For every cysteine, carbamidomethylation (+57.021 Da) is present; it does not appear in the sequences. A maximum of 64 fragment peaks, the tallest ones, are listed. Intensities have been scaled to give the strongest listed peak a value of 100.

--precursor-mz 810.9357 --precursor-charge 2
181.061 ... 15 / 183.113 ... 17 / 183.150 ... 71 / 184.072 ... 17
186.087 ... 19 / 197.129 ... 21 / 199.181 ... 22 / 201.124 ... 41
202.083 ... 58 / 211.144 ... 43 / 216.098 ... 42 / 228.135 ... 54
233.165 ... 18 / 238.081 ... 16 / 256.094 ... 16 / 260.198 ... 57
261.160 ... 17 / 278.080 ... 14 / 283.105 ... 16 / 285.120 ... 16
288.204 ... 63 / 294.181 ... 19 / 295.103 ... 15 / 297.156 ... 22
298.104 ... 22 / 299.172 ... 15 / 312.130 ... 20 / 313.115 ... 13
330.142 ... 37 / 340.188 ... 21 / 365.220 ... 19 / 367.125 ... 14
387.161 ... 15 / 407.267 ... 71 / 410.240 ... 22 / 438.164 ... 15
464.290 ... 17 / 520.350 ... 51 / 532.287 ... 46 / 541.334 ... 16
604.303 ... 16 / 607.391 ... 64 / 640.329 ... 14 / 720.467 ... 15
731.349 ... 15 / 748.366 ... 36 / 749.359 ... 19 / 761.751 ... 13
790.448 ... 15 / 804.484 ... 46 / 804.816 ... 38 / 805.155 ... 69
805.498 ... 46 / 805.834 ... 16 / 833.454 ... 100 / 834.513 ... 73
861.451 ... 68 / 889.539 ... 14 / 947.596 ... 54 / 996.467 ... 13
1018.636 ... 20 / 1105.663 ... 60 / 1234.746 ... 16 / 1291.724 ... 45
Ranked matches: {"NSQGESALNLSLFLK": 0.99}
Formula: C71H117N19O24
Precursor mass error: +3.1 ppm
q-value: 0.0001
Neutral mass: 1619.857 Da
Assignments:
181.061 ... 15 <n/a> / 183.113 ... 17 <n/a> / 183.150 ... 71 <n/a> / 184.072 ... 17 <b2-H2O>
186.087 ... 19 <n/a> / 197.129 ... 21 <n/a> / 199.181 ... 22 <n/a> / 201.124 ... 41 <n/a>
202.083 ... 58 <b2> / 211.144 ... 43 <n/a> / 216.098 ... 42 <n/a> / 228.135 ... 54 <n/a>
233.165 ... 18 <n/a> / 238.081 ... 16 <n/a> / 256.094 ... 16 <n/a> / 260.198 ... 57 <y2>
261.160 ... 17 <n/a> / 278.080 ... 14 <n/a> / 283.105 ... 16 <n/a> / 285.120 ... 16 <n/a>
288.204 ... 63 <n/a> / 294.181 ... 19 <n/a> / 295.103 ... 15 <n/a> / 297.156 ... 22 <n/a>
298.104 ... 22 <n/a> / 299.172 ... 15 <internal ALN> / 312.130 ... 20 <b3-H2O> / 313.115 ... 13 <b3-NH3>
330.142 ... 37 <b3> / 340.188 ... 21 <n/a> / 365.220 ... 19 <n/a> / 367.125 ... 14 <n/a>
387.161 ... 15 <b4> / 407.267 ... 71 <y3> / 410.240 ... 22 <n/a> / 438.164 ... 15 <n/a>
464.290 ... 17 <n/a> / 520.350 ... 51 <y4> / 532.287 ... 46 <n/a> / 541.334 ... 16 <n/a>
604.303 ... 16 <n/a> / 607.391 ... 64 <y5> / 640.329 ... 14 <n/a> / 720.467 ... 15 <y6>
731.349 ... 15 <n/a> / 748.366 ... 36 <n/a> / 749.359 ... 19 <n/a> / 761.751 ... 13 <n/a>
790.448 ... 15 <n/a> / 804.484 ... 46 <n/a> / 804.816 ... 38 <n/a> / 805.155 ... 69 <n/a>
805.498 ... 46 <n/a> / 805.834 ... 16 <n/a> / 833.454 ... 100 <n/a> / 834.513 ... 73 <y7>
861.451 ... 68 <n/a> / 889.539 ... 14 <n/a> / 947.596 ... 54 <y8> / 996.467 ... 13 <b10-H2O>
1018.636 ... 20 <y9> / 1105.663 ... 60 <y10> / 1234.746 ... 16 <n/a> / 1291.724 ... 45 <y12>

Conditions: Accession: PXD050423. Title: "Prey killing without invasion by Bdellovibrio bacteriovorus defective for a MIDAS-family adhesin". Conditions of this sample: organism: Escherichia coli prey with Bdellovibrio bacteriovorus predator; strain: B. bacteriovorus HD100 Δbd0875 on E. coli S17-1; material: empty bdelloplasts enriched by Percoll gradient; genotype: predator deletion of bd0875 (MIDAS adhesin). Proteins were digested with trypsin. Fragmentation was carried out by HCD, with Q Exactive as the instrument.